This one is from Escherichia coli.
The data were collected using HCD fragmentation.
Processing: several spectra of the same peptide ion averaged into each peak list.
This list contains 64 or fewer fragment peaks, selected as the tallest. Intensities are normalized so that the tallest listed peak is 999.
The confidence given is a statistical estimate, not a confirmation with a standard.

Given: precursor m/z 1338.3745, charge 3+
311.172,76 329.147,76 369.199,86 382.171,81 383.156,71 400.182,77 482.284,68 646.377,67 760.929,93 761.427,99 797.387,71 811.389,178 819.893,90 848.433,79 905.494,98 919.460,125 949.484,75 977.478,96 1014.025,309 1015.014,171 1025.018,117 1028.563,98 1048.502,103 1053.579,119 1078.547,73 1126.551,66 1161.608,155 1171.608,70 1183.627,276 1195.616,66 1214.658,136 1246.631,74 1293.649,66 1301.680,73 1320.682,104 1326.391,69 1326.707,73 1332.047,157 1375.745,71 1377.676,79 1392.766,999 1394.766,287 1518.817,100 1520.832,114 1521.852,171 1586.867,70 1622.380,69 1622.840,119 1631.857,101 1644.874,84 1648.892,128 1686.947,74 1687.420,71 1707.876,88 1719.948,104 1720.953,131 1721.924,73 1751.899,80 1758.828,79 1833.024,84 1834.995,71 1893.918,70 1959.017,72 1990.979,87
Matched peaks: 369.20 y3, 482.28 y4, 1053.58 y10, 1392.77 y13, 1520.83 y14, 760.93 y14^2+, 1648.89 y15, 1719.95 y16, 1833.02 y17, 1518.82 y28^2+, 1622.84 y30^2+, 329.15 b3, 400.18 b4, 977.48 b11, 1377.68 b15, 1375.75 y13-17, 1631.86 y15-17, 382.17 b4-18, 383.16 b4-17, 811.39 b17-18^2+, 1721.92 b34-18^2+, 949.48 a11, 761.43 y14^2+ isotope, 1521.85 y14 isotope, 1720.95 y16 isotope
Candidate: QEAALGAGAAHSEALN(+0.98)FIVN(+0.98)TILAQKPELSAQLTAIGHR
Posterior probability: 90%
Molecular formula: C176H286N50O57
Monoisotopic mass: 4012.1018 Da
Matched intensity: 45%
Source protein: Acetate kinase (ackA, P0A6A3)
Residues: 53-91
Organism: Escherichia coli
Order not shown by the fragments: Q1-A3, L5-A9, A10-H11, S12-L15, N16-I22, P27-L29, S30-A35, G37-R39